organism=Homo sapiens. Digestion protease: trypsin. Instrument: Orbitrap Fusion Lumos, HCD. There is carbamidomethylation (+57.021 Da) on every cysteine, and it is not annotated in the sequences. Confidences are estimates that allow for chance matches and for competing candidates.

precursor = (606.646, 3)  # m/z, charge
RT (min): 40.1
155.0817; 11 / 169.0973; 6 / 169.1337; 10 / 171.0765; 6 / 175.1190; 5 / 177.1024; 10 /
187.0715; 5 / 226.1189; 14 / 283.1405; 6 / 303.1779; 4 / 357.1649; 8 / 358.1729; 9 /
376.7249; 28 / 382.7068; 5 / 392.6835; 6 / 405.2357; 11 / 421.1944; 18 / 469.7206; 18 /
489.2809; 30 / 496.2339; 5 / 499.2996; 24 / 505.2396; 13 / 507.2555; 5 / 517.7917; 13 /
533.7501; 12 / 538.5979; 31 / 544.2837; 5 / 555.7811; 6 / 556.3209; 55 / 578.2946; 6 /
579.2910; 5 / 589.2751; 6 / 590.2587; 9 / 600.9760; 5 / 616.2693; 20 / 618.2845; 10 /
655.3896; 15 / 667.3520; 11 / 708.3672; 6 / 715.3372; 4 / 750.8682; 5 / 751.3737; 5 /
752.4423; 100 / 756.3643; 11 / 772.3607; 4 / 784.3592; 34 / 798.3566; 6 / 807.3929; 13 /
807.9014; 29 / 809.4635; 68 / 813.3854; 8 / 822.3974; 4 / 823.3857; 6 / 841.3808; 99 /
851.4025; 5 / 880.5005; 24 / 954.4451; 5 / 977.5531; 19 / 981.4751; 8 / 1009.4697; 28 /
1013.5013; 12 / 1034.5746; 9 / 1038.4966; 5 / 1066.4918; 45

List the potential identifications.
DRGETGPAGPAGPVGPVGAR 99%

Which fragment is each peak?
int GP	155.0817
int PA	169.0973
y1	175.1190
int GE	187.0715
int GPA	226.1189
int GPAG	283.1405
y3	303.1779
b7^2	357.1649
y8^2	376.7249
b8^2	392.6835
y9^2	405.2357
b9^2	421.1944
b10^2	469.7206
y11^2	489.2809
b11-H2O^2	496.2339
y5	499.2996
b11^2	505.2396
y12^2	517.7917
b12^2	533.7501
y6	556.3209
precursor-NH3^3	600.9760
b6	616.2693
y7	655.3896
y8	752.4423
a8	756.3643
b8	784.3592
y9	809.4635
a9	813.3854
b9	841.3808
y10	880.5005
y11	977.5531
a11	981.4751
b11	1009.4697
y12	1034.5746
a12	1038.4966
b12	1066.4918

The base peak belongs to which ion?
The annotation at m/z 752.4423 is y8, which stands for the last 8 residues (PVGPVGAR), charge 1+.

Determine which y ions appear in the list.
y1, y3, y5, y6, y7, y8, y9, y10, y11 and y12.